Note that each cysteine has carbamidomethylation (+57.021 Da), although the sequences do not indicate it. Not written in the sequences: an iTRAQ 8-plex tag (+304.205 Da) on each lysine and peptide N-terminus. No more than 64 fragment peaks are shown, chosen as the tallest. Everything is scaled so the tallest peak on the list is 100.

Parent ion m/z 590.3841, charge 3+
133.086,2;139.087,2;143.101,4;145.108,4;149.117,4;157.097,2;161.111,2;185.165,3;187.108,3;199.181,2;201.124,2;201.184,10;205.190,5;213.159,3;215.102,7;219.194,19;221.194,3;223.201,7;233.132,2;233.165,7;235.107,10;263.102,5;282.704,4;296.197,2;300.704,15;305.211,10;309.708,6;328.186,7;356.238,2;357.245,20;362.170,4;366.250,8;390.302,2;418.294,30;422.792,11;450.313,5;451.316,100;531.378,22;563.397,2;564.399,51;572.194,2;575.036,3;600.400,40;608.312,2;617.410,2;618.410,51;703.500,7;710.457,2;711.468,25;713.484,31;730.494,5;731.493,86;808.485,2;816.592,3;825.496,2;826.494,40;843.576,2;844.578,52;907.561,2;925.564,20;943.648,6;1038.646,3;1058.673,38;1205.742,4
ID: ILSLIVDFLK [99%]
Modified residues: only the fixed ones
Formula: C71[13C]14H145N17[15N]2O20
Mass error: -1.1 ppm
Explained intensity: 80%
Backbone bonds with an ion: 9 of 9
From protein: Uncharacterized protein (Skp1:2, B5Y5I2)
Species: Phaeodactylum tricornutum
Order taken from the database: none
Matched peaks:
185.165 int(IV-CO)
187.108 int(VD-CO)
201.124 int(LS)
213.159 int(IV)
215.102 int(VD)
235.107 int(DF-CO)
263.102 int(DF)
282.704 y2^2
305.211 cleaved tag
328.186 int(IVD)
356.238 y3^2
362.170 int(VDF)
390.302 a1
418.294 b1
451.316 y1
531.378 b2
564.399 y2
600.400 b3-H2O
618.410 b3
703.500 a4
711.468 y3
713.484 b4-H2O
731.493 b4
808.485 y4-H2O
826.494 y4
844.578 b5
925.564 y5
943.648 b6
1038.646 y6
1058.673 b7
1205.742 b8

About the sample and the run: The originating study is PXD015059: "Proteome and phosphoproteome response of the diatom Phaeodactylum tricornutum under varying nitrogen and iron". The specimen is from Phaeodactylum tricornutum. Experimental condition: material: cells. Digest: trypsin. The instrument used was LTQ Orbitrap Velos.